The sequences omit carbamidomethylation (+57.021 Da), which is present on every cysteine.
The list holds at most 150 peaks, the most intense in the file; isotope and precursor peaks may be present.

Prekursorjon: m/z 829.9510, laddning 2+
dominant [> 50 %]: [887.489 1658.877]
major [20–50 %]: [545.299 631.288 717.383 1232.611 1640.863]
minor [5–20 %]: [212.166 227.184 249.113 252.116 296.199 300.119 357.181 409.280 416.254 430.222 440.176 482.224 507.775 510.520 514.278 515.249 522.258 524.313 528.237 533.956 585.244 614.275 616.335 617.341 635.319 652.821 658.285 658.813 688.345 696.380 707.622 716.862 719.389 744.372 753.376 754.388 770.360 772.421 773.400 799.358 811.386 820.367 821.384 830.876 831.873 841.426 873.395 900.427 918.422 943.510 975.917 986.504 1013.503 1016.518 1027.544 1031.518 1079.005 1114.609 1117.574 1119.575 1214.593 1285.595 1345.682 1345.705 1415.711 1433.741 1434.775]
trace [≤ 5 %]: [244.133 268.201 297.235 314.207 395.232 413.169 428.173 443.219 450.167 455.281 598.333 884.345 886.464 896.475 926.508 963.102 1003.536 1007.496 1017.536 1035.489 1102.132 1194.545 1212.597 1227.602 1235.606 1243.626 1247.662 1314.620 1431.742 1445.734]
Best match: ILSIDTEGLTAEQIR (very high)
Modifications: none
Elemental formula: C71H123N19O26
Precursor mass error: -0.7 ppm
Matched intensity: 45%
Backbone bonds with an ion: 11 of 14
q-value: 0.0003
Protein: Putative selenoprotein YdfZ (ydfZ, P64465)
Taxon: Escherichia coli
Observed mass: 1657.887 Da
Order taken from the database: G8-L9, Q13-R15
Fragment ions:
| m/z | ion |
|---|---|
| 296.199 | b3-H2O |
| 314.207 | b3 |
| 409.280 | b4-H2O |
| 416.254 | y3 |
| 524.313 | b5-H2O |
| 545.299 | y4 |
| 598.333 | y5-H2O |
| 616.335 | y5 |
| 716.862 | y13²⁺ |
| 717.383 | y6 |
| 754.388 | b7-H2O |
| 772.421 | b7 |
| 773.400 | y14²⁺ |
| 887.489 | y8 |
| 1016.518 | y9 |
| 1114.609 | b11 |
| 1117.574 | y10 |
| 1214.593 | y11-H2O |
| 1232.611 | y11 |
| 1243.626 | b12 |
| 1345.705 | y12 |
| 1415.711 | y13-NH3 |
| 1658.877 | parent |

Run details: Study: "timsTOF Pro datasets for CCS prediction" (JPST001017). Taxonomy: Escherichia coli. Conditions of this sample: run type: fraction series; extract: tryptic digest, SCX StageTip fractionation; fraction: SCX fraction 1. Proteins were subjected to digestion with trypsin. The mass spectrometer was timsTOF Pro.